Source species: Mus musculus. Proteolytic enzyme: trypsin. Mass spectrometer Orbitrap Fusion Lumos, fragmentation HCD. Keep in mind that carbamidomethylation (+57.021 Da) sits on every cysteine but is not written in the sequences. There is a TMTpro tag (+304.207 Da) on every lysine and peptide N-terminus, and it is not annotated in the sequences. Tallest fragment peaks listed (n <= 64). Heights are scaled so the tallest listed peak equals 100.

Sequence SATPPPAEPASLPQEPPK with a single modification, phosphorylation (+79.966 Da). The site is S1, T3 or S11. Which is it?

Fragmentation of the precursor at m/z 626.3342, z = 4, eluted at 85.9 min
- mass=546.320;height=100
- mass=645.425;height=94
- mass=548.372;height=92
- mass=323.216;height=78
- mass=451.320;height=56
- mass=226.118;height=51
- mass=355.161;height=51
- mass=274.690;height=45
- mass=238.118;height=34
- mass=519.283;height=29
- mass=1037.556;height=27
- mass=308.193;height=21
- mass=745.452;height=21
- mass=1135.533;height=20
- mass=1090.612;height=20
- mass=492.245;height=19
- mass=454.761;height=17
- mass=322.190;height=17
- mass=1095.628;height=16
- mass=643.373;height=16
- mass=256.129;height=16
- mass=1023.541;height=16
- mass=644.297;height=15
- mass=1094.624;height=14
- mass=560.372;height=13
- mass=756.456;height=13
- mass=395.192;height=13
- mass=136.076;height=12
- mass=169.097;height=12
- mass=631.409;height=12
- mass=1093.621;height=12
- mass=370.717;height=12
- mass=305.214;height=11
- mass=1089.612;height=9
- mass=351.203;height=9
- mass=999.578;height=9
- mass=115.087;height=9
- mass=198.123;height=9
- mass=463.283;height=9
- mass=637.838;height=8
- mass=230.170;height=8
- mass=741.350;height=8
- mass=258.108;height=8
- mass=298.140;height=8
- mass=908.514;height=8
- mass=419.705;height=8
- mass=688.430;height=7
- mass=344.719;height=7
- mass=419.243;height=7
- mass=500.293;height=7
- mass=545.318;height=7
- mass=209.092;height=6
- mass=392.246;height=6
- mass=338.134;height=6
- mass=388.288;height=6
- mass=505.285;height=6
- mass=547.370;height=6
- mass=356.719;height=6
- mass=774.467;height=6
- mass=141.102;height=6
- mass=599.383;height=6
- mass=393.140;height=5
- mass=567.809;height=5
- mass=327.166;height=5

The position is T3, as in SAT(ph)PPPAEPASLPQEPPK. The signal assigned to b1 at 392.246 and b2 at 463.283 is compatible with T3 and not with S1. The modification must be on T3, not on S11, to fit b3 at 644.297, b4 at 741.350 and b8 at 1135.533.

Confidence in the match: near certain
Assignments:
| m/z | ion |
|---|---|
| 141.102 | int PA-28 |
| 169.097 | int PA |
| 198.123 | int PQ-28 |
| 226.118 | int PQ |
| 238.118 | int PAS-18 |
| 256.129 | int PAS |
| 258.108 | int QE |
| 274.690 | y2^2 |
| 298.140 | int PAE |
| 305.214 | tag ion |
| 323.216 | y3^2 |
| 355.161 | int PQE |
| 392.246 | b1 |
| 395.192 | int PPAE |
| 451.320 | y1 |
| 463.283 | b2 |
| 492.245 | int PPPAE |
| 500.293 | y6^2 |
| 546.320 | b3-98 |
| 548.372 | y2 |
| 643.373 | b4-98 |
| 644.297 | b3 |
| 645.425 | y3 |
| 741.350 | b4 |
| 756.456 | y4-18 |
| 774.467 | y4 |
| 908.514 | b7-98 |
| 999.578 | y6 |
| 1037.556 | b8-98 |
| 1095.628 | y7-17 |
| 1135.533 | b8 |